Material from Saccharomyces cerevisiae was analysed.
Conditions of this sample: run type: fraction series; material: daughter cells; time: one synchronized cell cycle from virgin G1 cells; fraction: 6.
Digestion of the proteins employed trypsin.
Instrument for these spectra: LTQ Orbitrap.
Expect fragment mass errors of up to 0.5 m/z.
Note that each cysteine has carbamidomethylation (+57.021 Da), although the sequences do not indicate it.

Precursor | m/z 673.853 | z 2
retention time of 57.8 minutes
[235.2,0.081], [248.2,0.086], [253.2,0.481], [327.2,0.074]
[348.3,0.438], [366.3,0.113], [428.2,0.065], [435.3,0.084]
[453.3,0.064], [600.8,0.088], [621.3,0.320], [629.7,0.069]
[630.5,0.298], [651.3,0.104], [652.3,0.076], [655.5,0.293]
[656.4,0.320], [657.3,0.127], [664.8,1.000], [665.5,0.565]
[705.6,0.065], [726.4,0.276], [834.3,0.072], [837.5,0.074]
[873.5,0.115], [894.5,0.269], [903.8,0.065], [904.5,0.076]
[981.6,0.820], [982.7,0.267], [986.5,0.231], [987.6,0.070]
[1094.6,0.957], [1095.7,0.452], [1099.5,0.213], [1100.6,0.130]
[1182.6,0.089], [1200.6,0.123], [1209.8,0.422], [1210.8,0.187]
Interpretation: HDISGTDFLLTK, 0.99
Bonds covered: 10 of 11
Protein: Transcription initiation factor TFIID subunit 1 (TAF1, P46677)
Protein positions: 626-637
Protein's organism: Saccharomyces cerevisiae
Observed mass: 1345.691 Da
Order taken from the database: T6-D7
Ions assigned: 248.2 = y2, 621.3 = y5, 837.5 = y7, 894.5 = y8, 981.6 = y9, 1094.6 = y10, 1209.8 = y11, 253.2 = b2, 366.3 = b3, 453.3 = b4, 726.4 = b7, 873.5 = b8, 986.5 = b9, 1099.5 = b10, 1200.6 = b11, 600.8 = b11^2, 235.2 = b2-H2O, 348.3 = b3-H2O, 435.3 = b4-H2O, 1182.6 = b11-H2O, 664.8 = precursor-H2O^2, 982.7 = y9 isotope, 987.6 = b9 isotope, 1095.7 = y10 isotope, 1100.6 = b10 isotope, 1210.8 = y11 isotope